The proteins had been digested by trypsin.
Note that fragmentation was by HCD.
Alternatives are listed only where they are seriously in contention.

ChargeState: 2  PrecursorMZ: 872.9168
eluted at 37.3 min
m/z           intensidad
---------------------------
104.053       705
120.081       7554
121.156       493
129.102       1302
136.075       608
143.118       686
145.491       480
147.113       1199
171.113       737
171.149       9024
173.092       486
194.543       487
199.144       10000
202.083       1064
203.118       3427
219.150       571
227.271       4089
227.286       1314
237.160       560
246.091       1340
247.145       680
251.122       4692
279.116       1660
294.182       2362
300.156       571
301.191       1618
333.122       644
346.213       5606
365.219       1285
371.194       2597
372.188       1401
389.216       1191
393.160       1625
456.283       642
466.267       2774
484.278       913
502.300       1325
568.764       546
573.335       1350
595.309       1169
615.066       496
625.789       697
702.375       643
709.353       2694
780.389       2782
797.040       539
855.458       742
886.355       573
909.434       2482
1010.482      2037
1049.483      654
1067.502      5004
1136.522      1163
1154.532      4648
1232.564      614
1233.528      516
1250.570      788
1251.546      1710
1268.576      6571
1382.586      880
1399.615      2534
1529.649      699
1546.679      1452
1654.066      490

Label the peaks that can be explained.
- imm M, 104.053
- imm F, 120.081
- y1-18, 129.102
- y1, 147.113
- a2, 171.149
- int(TA), 173.092
- b2, 199.144
- int(NS), 202.083
- int(VF-28), 219.150
- int(MN), 246.091
- int(VF), 247.145
- int(FM-28), 251.122
- int(FM), 279.116
- y2, 294.182
- int(MNS), 333.122
- b3, 346.213
- y3, 365.219
- int(FMN), 393.160
- y4, 466.267
- y11-18^2+, 568.764
- y5, 595.309
- y12-18^2+, 625.789
- y6, 709.353
- y7, 780.389
- y8, 909.434
- y9, 1010.482
- y10-18, 1049.483
- y10, 1067.502
- y11-18, 1136.522
- y11, 1154.532
- y12-18, 1250.570
- y12-17, 1251.546
- y12, 1268.576
- y13-17, 1382.586
- y13, 1399.615
- y14-17, 1529.649
- y14, 1546.679

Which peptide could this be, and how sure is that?
VVFMNSGTEANETAFK
Certainty: 99%

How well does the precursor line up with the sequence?
m/z (calc) = 872.9142; error = +3.0 ppm.

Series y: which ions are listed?
y1, y2, y3, y4, y5, y6, y7, y8, y9, y10, y11, y12, y13 and y14.

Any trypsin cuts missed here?
No site was missed.

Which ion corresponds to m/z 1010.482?
The peak at m/z 1010.482 belongs to y9, i.e. the last 9 residues (TEANETAFK), charge 1+.